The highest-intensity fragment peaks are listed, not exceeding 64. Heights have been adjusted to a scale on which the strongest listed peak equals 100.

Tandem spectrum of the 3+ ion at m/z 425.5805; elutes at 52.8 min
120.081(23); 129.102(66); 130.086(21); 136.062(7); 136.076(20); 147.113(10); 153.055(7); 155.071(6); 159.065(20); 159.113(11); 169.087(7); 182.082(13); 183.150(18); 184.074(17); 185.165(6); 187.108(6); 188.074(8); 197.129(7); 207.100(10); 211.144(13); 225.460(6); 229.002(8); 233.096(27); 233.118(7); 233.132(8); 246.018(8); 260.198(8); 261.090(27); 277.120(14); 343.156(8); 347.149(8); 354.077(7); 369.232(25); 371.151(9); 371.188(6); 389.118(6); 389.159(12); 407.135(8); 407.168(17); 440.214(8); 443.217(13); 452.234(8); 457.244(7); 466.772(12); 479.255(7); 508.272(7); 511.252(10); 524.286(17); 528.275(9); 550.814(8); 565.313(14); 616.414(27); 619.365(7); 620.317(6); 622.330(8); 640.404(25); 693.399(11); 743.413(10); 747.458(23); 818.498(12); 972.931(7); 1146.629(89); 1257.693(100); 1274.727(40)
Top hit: KVDNAMSRLLK
Confidence: 99%
Modifications: none | Theoretical neutral mass: 1273.7176 Da | Mass error: +1.6 ppm | Cleavages seen: 8 of 10 | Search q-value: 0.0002 | Source protein: Retinoblastoma-associated protein (RB1, P06400) | Residues: 143-153 | Taxon: Homo sapiens | Precursor neutral mass: 1273.720 Da
Fragment annotation: 147.113 y1 +K, 260.198 y2 +L, 616.414 y5 +SRL, 747.458 y6 +M, 818.498 y7 +A, 466.772 y8^2 +N, 524.286 y9^2 +D, 1146.629 y10 +V, 457.244 b4, 528.275 b5 +A, 508.272 b9^2, 129.102 y1-H2O, 130.086 y1-NH3, 565.313 y10-NH3^2, 211.144 b2-NH3, 440.214 b4-NH3, 511.252 b5-NH3, 443.217 b8-NH3^2, 1274.727 p

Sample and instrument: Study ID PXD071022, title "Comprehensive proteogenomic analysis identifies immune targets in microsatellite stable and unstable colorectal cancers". organism=Homo sapiens. Experimental condition: material: primary tumor tissue (colon); clinical group: colorectal adenocarcinoma; extract: HLA class I peptides (W6/32 immunoprecipitation). The peptides under study were measured in the absence of a protease digestion step. MS/MS acquired on Orbitrap Ascend.